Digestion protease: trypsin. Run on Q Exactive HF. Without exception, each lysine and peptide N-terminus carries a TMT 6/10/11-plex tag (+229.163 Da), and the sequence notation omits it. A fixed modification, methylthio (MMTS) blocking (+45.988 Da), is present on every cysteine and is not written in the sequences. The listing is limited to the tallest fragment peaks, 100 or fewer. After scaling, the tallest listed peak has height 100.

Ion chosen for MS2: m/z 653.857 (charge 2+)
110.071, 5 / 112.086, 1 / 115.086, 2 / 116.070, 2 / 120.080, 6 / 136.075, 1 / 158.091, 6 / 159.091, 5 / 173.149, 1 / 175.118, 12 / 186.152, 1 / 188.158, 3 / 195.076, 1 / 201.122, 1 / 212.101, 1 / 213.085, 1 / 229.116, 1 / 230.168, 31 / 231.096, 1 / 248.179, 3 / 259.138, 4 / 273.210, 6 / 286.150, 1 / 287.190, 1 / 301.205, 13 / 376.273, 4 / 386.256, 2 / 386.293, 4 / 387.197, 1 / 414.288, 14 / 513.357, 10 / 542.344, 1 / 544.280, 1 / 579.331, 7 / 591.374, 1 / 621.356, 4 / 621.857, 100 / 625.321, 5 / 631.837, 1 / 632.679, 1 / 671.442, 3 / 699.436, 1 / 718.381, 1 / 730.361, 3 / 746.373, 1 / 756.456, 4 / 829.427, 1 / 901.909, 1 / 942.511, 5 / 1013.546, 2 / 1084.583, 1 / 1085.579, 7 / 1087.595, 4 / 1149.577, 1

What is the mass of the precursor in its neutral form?
1305.699 Da, i.e. (m/z − 1.00728) × 2.

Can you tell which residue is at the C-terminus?
Arginine, R.

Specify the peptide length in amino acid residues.
The peptide is 9 residues long.

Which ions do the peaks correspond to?
R-NH3 immonium (112.086), y1-NH3 (158.091), W immonium (159.091), y1 (175.118), cleaved tag (230.168), y2-NH3 (259.138), a1 (273.210), b1 (301.205), a2 (386.293), y3-NH3 (387.197), b2 (414.288), b3 (513.357), y5-CH4SO (544.280), parent-CH4SO^2 (621.857), a4 (671.442), b4 (699.436), y6-CH4SO (730.361), b5 (756.456), y7-CH4SO (829.427), y8-CH4SO (942.511), b7-H2O (1013.546)

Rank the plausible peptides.
1. AIVWGM(+15.99)QTR [99%]

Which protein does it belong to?
ATP-citrate synthase (Acly, Q91V92, Mus musculus), residues 489 to 497 (shared; other genes: 1).

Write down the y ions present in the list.
y1.

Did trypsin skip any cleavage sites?
Missed sites: 0.

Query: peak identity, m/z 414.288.
The ion b2 accounts for m/z 414.288: the first 2 residues (AI), charge 1+.